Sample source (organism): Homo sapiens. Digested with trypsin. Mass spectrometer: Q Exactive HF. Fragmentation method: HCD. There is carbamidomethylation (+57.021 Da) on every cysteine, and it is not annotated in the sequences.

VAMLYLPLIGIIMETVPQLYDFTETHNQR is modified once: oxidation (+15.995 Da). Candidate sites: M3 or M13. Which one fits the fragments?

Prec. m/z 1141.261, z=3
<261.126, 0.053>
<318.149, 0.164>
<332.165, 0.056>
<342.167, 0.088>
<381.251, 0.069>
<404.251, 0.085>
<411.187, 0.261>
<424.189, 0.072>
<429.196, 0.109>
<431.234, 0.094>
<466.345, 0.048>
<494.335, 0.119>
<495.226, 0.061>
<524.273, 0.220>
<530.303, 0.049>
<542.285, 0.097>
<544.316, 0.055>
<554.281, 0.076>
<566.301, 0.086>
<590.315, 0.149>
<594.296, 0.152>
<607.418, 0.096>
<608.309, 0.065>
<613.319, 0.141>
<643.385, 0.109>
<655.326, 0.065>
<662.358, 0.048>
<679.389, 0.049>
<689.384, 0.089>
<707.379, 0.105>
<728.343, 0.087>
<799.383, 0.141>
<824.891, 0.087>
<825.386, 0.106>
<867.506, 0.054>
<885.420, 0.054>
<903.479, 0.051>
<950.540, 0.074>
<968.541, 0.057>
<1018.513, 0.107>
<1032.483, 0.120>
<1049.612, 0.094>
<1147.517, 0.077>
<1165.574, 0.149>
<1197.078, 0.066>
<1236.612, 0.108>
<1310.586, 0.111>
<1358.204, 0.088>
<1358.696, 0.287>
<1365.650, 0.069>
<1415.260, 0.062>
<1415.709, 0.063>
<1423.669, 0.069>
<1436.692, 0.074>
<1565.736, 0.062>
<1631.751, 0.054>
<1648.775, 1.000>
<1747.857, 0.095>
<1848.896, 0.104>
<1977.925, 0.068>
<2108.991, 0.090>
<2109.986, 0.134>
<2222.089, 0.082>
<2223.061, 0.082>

The modification resides on M3; written in full, VAM[Oxidation]LYLPLIGIIMETVPQLYDFTETHNQR. Evidence: b(3) at 318.149, b(5) at 594.296 and b(6) at 707.379. Fits M3. Does not fit M13.

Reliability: 99%
Annotated peaks: y(13) = 1648.775 | b(3) = 318.149 | b(5) = 594.296 | y(17) 13C = 2109.986 | y(8) = 1032.483 | internal-PLIGI = 494.335 | y(10) = 1310.586 | b(6)-CH4SO = 643.385 | y(13)²⁺ 13C = 825.386 | b(6) = 707.379 | y(15) = 1848.896 | internal-PLIGII = 607.418 | y(14) = 1747.857 | b(4) = 431.234 | y(17) = 2108.991 | y(23)²⁺ = 1358.204 | y(13)²⁺ = 824.891 | a(5) = 566.301 | y(18) = 2222.089 | y(9) = 1147.517 | y(4) = 554.281 | internal-M[Oxidation]LY = 424.189 | y(11) = 1423.669 | internal-PLIG = 381.251 | y(16) = 1977.925 | y(5) = 655.326 | internal-AM[Oxidation]LY = 495.226 | internal-AM[Oxidation]L = 332.165 | y(7) = 885.420 | y(13)-NH3 = 1631.751 | a(6) = 679.389